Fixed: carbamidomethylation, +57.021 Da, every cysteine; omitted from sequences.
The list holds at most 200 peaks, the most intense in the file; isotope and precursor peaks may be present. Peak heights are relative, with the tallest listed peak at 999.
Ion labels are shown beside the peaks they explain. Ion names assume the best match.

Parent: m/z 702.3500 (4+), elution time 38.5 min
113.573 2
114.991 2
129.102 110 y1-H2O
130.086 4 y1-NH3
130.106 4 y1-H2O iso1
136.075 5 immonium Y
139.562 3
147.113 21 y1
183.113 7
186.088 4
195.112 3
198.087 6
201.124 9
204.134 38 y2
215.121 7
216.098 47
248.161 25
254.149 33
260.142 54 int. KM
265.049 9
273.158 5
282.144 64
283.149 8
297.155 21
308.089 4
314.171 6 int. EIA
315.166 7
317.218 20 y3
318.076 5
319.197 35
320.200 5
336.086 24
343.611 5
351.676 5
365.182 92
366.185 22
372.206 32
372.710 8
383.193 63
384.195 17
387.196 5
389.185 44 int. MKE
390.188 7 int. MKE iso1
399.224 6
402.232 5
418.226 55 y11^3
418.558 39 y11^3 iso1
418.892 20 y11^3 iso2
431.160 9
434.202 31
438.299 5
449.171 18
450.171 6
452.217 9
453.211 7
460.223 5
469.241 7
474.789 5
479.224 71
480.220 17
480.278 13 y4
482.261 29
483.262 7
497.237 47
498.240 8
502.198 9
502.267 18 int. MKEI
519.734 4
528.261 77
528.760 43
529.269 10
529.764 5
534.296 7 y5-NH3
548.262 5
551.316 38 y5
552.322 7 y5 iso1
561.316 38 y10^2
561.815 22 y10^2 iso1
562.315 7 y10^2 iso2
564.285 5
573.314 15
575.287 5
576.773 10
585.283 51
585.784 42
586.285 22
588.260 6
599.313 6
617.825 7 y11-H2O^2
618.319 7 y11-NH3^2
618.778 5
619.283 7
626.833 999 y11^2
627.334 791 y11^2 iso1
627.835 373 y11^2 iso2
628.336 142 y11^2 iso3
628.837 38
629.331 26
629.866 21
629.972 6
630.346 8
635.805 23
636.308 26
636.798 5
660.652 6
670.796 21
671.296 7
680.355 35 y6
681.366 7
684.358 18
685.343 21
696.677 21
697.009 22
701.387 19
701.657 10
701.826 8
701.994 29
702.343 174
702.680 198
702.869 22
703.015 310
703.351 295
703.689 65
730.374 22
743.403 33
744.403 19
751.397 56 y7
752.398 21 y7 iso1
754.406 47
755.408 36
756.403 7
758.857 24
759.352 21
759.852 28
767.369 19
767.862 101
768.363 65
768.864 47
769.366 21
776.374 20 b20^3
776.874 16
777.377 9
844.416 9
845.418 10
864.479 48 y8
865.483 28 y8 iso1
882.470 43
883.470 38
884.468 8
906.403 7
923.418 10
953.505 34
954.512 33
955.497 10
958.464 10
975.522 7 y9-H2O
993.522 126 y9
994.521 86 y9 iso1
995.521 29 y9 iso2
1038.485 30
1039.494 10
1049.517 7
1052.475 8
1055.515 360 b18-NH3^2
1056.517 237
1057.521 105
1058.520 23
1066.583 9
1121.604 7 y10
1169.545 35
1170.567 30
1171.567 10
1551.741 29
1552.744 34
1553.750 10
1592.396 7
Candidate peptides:
1. (+43.01)-FYPEEVSSMVLTKMKEIAEAYLGK - 0.90
Formula: C127H200N28O39S2
Calculated monoisotopic mass: 2805.3969 Da
Precursor error: -9.3 ppm
Intensity explained: 49%
Bond coverage: 11 of 23
Organism: Homo sapiens
Precursor neutral mass: 2805.371 Da

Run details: The biological source of the sample is Homo sapiens. Fragmentation used: HCD.